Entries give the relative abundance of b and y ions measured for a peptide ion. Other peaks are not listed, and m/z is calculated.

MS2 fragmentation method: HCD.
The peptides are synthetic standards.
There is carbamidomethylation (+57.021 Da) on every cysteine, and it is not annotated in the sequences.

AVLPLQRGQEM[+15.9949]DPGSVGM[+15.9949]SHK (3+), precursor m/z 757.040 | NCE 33
147.113	6	y1
171.113	100	b2
284.172	7	y2
284.197	13	b3
371.204	9	y3
458.221	43	y9 2+
515.735	2	y10 2+
518.239	3	y4
575.261	24	y5
674.329	11	y6
761.361	11	y7
818.383	15	y8
824.364	4	y15 2+
888.394	11	y16 2+
915.435	73	y9
944.936	11	y17 2+
993.462	57	y18 2+
993.475	57	b19 2+
1030.462	6	y10
1050.004	8	y19 2+
1354.678	5	b12

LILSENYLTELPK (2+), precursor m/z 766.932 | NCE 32
147.113	5	y1
227.175	100	b2
244.166	50	y2
340.259	8	b3
357.250	17	y3
427.292	3	b4
486.292	10	y4
553.790	1	y9 2+
556.334	1	b5
587.340	23	y5
597.306	1	y10 2+
653.848	1	y11 2+
670.377	1	b6
700.424	20	y6
710.390	1	y12 2+
833.440	2	b7
863.487	12	y7
946.524	1	b8
977.530	19	y8
1106.573	15	y9
1193.605	45	y10
1306.689	43	y11
1419.773	1	y12

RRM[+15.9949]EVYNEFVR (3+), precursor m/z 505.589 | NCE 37
157.108	18	b2 2+
175.119	100	y1
274.187	21	y2
295.147	17	b4 2+
421.256	55	y3
483.235	14	b7 2+
547.756	49	b8 2+
550.298	52	y4
589.287	62	b4
621.290	15	b9 2+
664.341	94	y5
679.830	7	y10 2+
827.405	64	y6
926.473	23	y7
1055.516	19	y8

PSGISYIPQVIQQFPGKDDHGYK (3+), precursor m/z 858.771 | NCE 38
147.113	27	y1
185.092	40	b2
242.114	100	b3
310.176	13	y2
355.198	52	b4
367.198	25	y3
442.230	14	b5
504.257	72	y4
508.743	6	y9 2+
605.293	32	b6
619.283	22	y5
718.377	35	b7
734.310	22	y6
862.405	6	y7
919.427	14	y8
943.488	11	b9
1016.480	86	y9
1163.548	23	y10
1283.699	8	b12
1532.749	7	y13

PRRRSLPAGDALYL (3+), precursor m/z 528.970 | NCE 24
132.102	25	y1
295.165	30	y2
383.743	1	b6 2+
408.249	1	y3
479.286	1	y4
496.299	1	b9 2+
553.812	9	b10 2+
589.331	20	b11 2+
645.873	100	b12 2+
727.405	39	b13 2+

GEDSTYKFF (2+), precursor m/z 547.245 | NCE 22
166.086	62	y1
187.071	70	b2
302.098	34	b3
313.155	32	y2
353.184	1	y5 2+
389.130	14	b4
391.172	1	b7 2+
396.700	1	y6 2+
441.250	20	y3
454.213	5	y7 2+
464.706	2	b8 2+
490.178	9	b5
518.735	3	y8 2+
604.313	35	y4
653.241	13	b6
705.361	33	y5
781.336	15	b7
792.393	38	y6
907.420	100	y7
928.405	61	b8

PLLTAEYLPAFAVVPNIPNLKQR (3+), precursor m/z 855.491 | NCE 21
175.119	3	y1
211.144	73	b2
303.178	3	y2
324.228	60	b3
378.230	4	y6 2+
425.276	27	b4
496.313	29	b5
540.320	87	y9 2+
589.854	14	y10 2+
625.356	31	b6
639.388	6	y11 2+
748.441	3	y13 2+
755.452	24	y6
788.419	20	b7
832.486	98	y15 2+
868.536	4	y7
889.028	41	y16 2+
901.503	42	b8
970.559	48	y17 2+
1035.081	54	y18 2+
1069.593	6	b10
1070.599	47	y19 2+
1079.632	100	y9
1121.123	68	y20 2+
1177.665	50	y21 2+
1216.661	3	b11
1234.207	3	y22 2+
1277.769	4	y11
1287.698	13	b12
1386.767	8	b13
1485.835	14	b14

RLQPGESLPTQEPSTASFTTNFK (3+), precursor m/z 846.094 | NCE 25
147.113	2	y1
294.181	4	y2
408.224	4	y3
509.272	7	y4
540.296	5	b10 2+
600.798	72	y11 2+
604.325	10	b11 2+
610.320	11	y5
665.320	4	y12 2+
668.846	33	b12 2+
717.373	3	b13 2+
729.349	1	y13 2+
757.388	12	y6
811.413	1	b15 2+
828.399	2	y15 2+
844.420	26	y7
846.931	32	b16 2+
915.457	17	y8
1016.505	11	y9
1103.537	16	y10
1200.589	100	y11
1207.643	14	b11
1329.632	15	y12
1336.686	40	b12
1457.691	4	y13

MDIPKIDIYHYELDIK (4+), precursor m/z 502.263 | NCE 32
147.113	42	y1
247.075	23	b2
260.197	100	y2
360.159	10	b3
375.224	4	y3
459.240	8	y7 2+
488.308	7	y4
517.280	3	y12 3+
540.772	5	y8 2+
549.631	46	y13 3+
587.326	3	y14 3+
597.314	6	y9 2+
613.816	2	b10 2+
617.350	10	y5
625.668	6	y15 3+
654.827	14	y10 2+
695.347	18	b11 2+
711.369	20	y11 2+
759.869	4	b12 2+
775.417	13	y12 2+
780.414	18	y6
813.417	2	b7
823.943	26	y13 2+
873.924	1	b14 2+
917.473	9	y7
1080.536	6	y8
1193.620	2	y9
1308.647	3	y10
1389.687	2	b11
1421.731	3	y11

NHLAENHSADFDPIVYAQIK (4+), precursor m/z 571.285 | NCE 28
147.113	6	y1
252.109	5	b2
260.197	3	y2
283.140	4	b5 2+
311.682	4	y5 2+
361.216	5	y6 2+
365.193	3	b3
459.293	12	y4
466.284	8	y8 2+
483.544	11	b13 3+
545.239	10	b10 2+
618.773	10	b11 2+
622.356	42	y5
676.287	100	b12 2+
721.424	57	y6
724.813	39	b13 2+
781.355	13	b14 2+
834.508	5	y7
1351.566	2	b12